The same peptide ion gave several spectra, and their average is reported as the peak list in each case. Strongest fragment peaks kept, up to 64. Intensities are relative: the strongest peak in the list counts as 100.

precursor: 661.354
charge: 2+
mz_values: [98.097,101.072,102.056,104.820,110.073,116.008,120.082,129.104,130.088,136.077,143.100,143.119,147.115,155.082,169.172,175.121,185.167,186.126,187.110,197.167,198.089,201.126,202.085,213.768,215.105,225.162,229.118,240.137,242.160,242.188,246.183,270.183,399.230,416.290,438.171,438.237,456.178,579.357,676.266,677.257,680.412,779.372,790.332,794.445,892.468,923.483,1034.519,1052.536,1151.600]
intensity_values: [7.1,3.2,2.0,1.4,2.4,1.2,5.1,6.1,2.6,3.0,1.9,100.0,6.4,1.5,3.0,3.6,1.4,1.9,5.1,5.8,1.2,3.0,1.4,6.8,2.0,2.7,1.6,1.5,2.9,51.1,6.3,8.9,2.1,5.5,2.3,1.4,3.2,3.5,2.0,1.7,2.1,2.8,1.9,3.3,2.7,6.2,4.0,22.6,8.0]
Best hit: (cam)-IVEENTYGIVK
How sure: confident
PTMs: carbamidomethylation on the N-terminus; Cleavages seen: 9 of 10; Organism: Escherichia coli; Order taken from the database: G8-I9
What each peak is: immonium E = 102.056, y1-H2O = 129.104, y1-NH3 = 130.088, immonium Y = 136.077, a1 = 143.119, y1 = 147.115, VE-CO internal = 201.126, VE internal = 229.118, a2 = 242.188, y2 = 246.183, b2 = 270.183, b3 = 399.230, y4 = 416.290, y5 = 579.357, y6 = 680.412, y7 = 794.445, y8 = 923.483, y9-H2O = 1034.519, y9 = 1052.536, y10 = 1151.600

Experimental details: Origin (species): Escherichia coli. Fragment ions were generated by HCD.